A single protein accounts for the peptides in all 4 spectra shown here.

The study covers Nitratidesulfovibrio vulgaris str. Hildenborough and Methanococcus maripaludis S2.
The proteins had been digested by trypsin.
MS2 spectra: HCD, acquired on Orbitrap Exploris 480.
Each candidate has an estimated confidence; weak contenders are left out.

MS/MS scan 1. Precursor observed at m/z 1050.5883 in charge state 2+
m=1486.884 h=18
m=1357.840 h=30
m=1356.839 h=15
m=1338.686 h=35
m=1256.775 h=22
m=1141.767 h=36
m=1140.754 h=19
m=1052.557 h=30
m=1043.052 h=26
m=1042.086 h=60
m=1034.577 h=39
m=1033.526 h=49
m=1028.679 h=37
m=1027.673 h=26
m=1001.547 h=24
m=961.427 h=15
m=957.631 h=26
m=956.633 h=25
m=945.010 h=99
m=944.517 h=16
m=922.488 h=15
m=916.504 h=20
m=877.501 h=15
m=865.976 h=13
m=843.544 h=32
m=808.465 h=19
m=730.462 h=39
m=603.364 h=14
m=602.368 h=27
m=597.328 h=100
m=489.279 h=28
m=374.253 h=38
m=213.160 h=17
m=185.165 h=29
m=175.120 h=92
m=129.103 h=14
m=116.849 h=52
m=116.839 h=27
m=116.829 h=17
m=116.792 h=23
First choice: VIGTDEETDLALLKIDAKR (almost certain)
Identified fragments:
175.120,y1+
185.165,a2+
213.160,b2+
374.253,y3+
489.279,y4+
602.368,y5+
730.462,y6+
843.544,y7+
944.517,y17++
956.633,y8+
957.631,y8+ isotope
1027.673,y9+
1042.086,precursor-NH3++
1140.754,y10+
1356.839,y12+

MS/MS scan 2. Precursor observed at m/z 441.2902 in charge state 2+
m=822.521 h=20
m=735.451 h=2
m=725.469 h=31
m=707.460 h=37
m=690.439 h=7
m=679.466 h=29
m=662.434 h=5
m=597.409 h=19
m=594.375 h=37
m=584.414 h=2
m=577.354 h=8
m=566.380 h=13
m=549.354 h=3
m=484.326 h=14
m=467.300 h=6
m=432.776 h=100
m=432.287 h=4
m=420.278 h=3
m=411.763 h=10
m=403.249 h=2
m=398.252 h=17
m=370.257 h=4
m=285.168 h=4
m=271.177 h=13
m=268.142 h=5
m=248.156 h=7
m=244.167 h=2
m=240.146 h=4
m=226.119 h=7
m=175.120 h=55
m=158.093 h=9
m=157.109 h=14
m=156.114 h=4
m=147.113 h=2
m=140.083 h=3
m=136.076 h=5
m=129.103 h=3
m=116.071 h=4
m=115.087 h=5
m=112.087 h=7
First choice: RQLPVLR (almost certain)
Identified fragments:
112.087,immonium R-NH3
157.109,y1-H2O+
158.093,y1-NH3+
175.120,y1+
248.156,b4++
268.142,b2-NH3+
271.177,y2-NH3+
285.168,b2+
370.257,a3+
398.252,b3+
432.287,precursor-H2O++
432.776,precursor-NH3++
467.300,y4-NH3+
484.326,y4+
566.380,a5+
577.354,b5-NH3+
594.375,b5+
597.409,y5+
679.466,a6+
690.439,b6-NH3+
707.460,b6+
725.469,y6+

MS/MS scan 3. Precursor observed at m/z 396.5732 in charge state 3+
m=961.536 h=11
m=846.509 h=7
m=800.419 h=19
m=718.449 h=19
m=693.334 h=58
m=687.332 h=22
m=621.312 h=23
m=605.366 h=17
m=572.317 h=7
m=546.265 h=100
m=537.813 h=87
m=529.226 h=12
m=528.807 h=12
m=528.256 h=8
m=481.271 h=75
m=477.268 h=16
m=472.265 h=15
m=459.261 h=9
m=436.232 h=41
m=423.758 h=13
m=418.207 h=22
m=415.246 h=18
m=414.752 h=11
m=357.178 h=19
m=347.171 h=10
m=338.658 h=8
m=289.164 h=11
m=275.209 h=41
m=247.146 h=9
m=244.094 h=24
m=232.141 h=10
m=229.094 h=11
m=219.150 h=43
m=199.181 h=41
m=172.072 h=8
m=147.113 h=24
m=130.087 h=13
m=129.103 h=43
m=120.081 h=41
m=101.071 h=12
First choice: IIDQLKSDKK (almost certain)
Identified fragments:
101.071,immonium Q
129.103,y1-H2O+
130.087,y1-NH3+
147.113,y1+
199.181,a2+
244.094,internal DQ
275.209,y2+
357.178,internal IDQ
414.752,y7-H2O++
415.246,y7-NH3++
423.758,y7++
459.261,y4-H2O+
472.265,y8-H2O++
477.268,y4+
481.271,y8++
528.807,y9-H2O++
537.813,y9++
605.366,y5+
718.449,y6+
846.509,y7+
961.536,y8+

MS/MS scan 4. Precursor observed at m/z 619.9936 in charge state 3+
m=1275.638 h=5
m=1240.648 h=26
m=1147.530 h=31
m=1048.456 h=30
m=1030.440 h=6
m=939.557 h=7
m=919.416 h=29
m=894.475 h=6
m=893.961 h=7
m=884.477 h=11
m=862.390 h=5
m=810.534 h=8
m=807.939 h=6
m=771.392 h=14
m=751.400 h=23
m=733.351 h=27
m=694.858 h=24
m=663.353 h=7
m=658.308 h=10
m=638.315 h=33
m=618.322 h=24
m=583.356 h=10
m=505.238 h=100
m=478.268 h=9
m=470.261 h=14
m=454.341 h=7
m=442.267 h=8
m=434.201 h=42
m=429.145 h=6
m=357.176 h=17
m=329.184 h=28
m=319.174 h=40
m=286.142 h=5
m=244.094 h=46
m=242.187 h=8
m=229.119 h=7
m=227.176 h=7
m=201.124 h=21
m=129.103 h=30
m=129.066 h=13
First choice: AGDILLKVEGEDIADSGR (almost certain)
Identified fragments:
129.066,b2+
201.124,internal DI-CO
227.176,internal IL
229.119,internal DI
242.187,internal LK
244.094,b3+
286.142,internal GDI
319.174,y3+
329.184,a4+
357.176,b4+
434.201,y4+
442.267,a5+
454.341,internal LLKV
470.261,b5+
505.238,y5+
618.322,y6+
638.315,y12++
694.858,y13++
733.351,y7+
751.400,y14++
807.939,y15++
862.390,y8+
893.961,y17++
919.416,y9+
939.557,b9+
1030.440,y10-H2O+
1048.456,y10+
1147.530,y11+
1240.648,b12+

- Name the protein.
  Probable periplasmic serine endoprotease DegP-like (DVU_1468, Q72C16, Nitratidesulfovibrio vulgaris).

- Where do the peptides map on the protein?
  VIGTDEETDLALLKIDAKR (136-154), RQLPVLR (154-160), IIDQLKSDKK (255-264), AGDILLKVEGEDIADSGR (311-328).

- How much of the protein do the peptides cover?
  53 of 482 residues; coverage 11%.